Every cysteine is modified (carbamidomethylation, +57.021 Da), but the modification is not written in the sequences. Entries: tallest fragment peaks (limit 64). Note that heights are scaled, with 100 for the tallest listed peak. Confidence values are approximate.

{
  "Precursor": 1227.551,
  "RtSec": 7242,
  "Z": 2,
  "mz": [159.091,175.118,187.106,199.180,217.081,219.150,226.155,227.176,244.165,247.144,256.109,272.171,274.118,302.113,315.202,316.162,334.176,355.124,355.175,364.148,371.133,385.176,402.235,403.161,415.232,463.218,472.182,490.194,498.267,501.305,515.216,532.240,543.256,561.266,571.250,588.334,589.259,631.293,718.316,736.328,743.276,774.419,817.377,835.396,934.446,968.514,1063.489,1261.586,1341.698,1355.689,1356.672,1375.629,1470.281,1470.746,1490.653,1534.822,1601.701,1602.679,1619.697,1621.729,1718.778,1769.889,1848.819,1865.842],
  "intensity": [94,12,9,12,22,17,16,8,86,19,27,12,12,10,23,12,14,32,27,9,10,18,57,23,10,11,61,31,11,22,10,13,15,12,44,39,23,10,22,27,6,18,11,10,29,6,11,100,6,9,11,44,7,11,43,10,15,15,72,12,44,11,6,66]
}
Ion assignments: 159.091: immonium W, 187.106: internal SV, 217.081: b2, 219.150: internal VF-CO, 226.155: y2-H2O, 244.165: y2, 247.144: internal VF, 256.109: internal WS-H2O, 274.118: internal WS, 302.113: internal DW, 315.202: y3, 316.162: internal SVF-H2O, 334.176: internal SVF, 402.235: y4, 403.161: b3, 472.182: b4-H2O, 490.194: b4, 501.305: y5, 561.266: a5, 571.250: b5-H2O, 588.334: y6, 589.259: b5, 631.293: y11^2, 718.316: b6-H2O, 736.328: b6, 774.419: y7, 835.396: b7, 934.446: y8, 1063.489: y9, 1261.586: y11, 1375.629: y12, 1490.653: y13, 1601.701: y14-H2O, 1602.679: y14-NH3, 1619.697: y14, 1718.778: y15, 1848.819: y16-NH3, 1865.842: y16
Sequences that fit:
  TDWSVFVEDNPTECWSVSAPK, very strong
PTMs: only the fixed ones | Share of listed intensity explained: 80% | Cleavages seen: 17 of 20 | Protein: Invasion associated family protein (SPO3348, Q5LN64) | Protein positions: 38-58 | Observed mass: 2453.087 Da | Residues whose order the peaks leave open: T1-D2, P11-T12, P20-K21

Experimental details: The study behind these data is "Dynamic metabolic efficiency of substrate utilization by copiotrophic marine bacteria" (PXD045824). Species listed for the study: Alteromonas macleodii and Ruegeria pomeroyi DSS-3. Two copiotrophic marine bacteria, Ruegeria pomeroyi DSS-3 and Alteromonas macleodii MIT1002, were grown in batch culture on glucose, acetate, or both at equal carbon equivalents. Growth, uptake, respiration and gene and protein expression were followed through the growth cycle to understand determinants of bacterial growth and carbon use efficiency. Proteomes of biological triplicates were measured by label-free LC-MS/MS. Recorded for this sample: strain: DSS-3; material: cells; medium: glucose + acetate. Digestion of the proteins employed trypsin. These spectra were measured on Orbitrap Fusion.